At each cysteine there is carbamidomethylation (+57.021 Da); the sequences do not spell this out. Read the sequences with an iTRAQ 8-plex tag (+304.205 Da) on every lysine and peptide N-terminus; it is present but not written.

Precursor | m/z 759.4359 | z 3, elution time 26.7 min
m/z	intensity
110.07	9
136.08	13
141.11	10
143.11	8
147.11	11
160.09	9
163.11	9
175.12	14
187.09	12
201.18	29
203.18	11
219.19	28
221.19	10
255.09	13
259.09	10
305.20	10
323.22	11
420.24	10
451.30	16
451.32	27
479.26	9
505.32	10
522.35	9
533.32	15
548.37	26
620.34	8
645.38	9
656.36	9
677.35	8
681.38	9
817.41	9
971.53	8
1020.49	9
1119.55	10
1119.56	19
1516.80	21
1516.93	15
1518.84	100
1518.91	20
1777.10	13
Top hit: GEGETGANVLVGIQVPK (90%)
Calculated mass: 2275.2997 Da
Mass error: -6.1 ppm
Matched intensity: 16%
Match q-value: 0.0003
Protein's organism: Arachis hypogaea
Neutral mass: 2275.286 Da
Residues the ladder does not order: G1-E4, T5-N8, L10-V15
Fragment annotation: y1 451.32, y2 548.37, b4 677.35, b6-H2O 817.41, b8 1020.49, b9 1119.56

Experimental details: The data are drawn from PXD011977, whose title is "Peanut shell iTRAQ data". Source organism: Arachis hypogaea. The sample: run type: fraction series; material: shell; extract: high-pH reversed-phase peptide fraction; itraq channels: mixed treatment conditions. Protease used: trypsin. Instrument | TripleTOF 5600.